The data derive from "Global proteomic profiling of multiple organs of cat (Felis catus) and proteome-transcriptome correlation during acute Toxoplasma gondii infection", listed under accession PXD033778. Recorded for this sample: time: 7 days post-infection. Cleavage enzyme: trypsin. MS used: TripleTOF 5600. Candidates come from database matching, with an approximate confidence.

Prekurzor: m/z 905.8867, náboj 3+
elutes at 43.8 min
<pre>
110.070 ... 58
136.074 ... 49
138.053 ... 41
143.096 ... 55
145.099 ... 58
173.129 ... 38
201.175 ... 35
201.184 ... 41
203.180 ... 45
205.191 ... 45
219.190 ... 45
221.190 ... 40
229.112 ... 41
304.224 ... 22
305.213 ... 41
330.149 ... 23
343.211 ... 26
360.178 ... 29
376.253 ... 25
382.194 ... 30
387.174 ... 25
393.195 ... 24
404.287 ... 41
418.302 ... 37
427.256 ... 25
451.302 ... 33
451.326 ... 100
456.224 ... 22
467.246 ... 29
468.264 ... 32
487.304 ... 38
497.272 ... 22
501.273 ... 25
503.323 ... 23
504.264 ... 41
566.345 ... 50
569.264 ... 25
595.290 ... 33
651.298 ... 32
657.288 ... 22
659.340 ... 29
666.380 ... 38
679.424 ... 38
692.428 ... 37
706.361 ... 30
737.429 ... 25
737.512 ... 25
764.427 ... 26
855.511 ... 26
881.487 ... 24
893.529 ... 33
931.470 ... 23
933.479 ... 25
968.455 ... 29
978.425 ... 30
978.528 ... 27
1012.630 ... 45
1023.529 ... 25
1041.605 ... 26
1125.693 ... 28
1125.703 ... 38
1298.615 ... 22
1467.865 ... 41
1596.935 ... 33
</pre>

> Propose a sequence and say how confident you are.
(+304.21)-K(+304.21)FQILNDEIITILDK(+304.21) (98%)

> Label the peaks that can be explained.
y1+: 451.326
y2+: 566.345
b3+: 1012.630
tag ion: 305.213
b7+: 1467.865
y3+: 679.424
b4+: 1125.703
b8+: 1596.935
b9++: 855.511
b1+: 737.512

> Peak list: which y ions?
y1, y2 and y3.

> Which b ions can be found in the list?
b1, b3, b4, b7, b8 and b9.

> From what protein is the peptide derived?
Cytoplasmic FMR1-interacting protein (CYFIP1, M3WIC1), residues 1210 to 1224.